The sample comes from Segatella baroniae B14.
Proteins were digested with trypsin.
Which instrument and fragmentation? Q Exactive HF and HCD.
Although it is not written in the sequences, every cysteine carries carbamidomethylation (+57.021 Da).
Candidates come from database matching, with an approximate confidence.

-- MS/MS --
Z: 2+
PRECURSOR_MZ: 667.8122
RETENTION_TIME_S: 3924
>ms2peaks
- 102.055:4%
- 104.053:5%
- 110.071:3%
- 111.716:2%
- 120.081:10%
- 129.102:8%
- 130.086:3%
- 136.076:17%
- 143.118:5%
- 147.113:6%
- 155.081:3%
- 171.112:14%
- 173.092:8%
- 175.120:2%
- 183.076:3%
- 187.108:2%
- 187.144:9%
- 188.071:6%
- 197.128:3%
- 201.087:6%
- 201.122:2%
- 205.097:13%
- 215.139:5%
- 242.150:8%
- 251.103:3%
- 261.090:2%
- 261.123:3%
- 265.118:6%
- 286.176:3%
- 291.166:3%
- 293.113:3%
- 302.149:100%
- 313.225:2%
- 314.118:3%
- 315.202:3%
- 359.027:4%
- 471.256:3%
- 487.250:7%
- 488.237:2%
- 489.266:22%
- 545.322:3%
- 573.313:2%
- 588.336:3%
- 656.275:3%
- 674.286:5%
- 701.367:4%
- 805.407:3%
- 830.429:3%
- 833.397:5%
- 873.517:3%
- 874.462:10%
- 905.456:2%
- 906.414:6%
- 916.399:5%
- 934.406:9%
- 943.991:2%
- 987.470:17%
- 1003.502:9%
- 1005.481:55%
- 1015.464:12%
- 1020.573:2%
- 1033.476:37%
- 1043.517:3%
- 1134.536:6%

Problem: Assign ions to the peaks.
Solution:
205.097 → y(1)
302.149 → y(2)
874.462 → y(7)
1003.502 → y(8)
1134.536 → y(9)
201.087 → b(2)
674.286 → b(6)
934.406 → b(8)
1033.476 → b(9)
183.076 → b(2)-H2O
314.118 → b(3)-H2O
656.275 → b(6)-H2O
916.399 → b(8)-H2O
1015.464 → b(9)-H2O
102.055 → a(1)
173.092 → a(2)
906.414 → a(8)
1005.481 → a(9)
197.128 → int VP
261.090 → int ME
261.123 → int PY
104.053 → Imm-M
136.076 → Imm-Y

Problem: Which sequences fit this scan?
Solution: EAMEGRPYVPW
Probability correct: 0.99
Other contenders: none

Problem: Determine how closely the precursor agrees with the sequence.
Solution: theoretical_mz=667.8135; error=-2.0 ppm.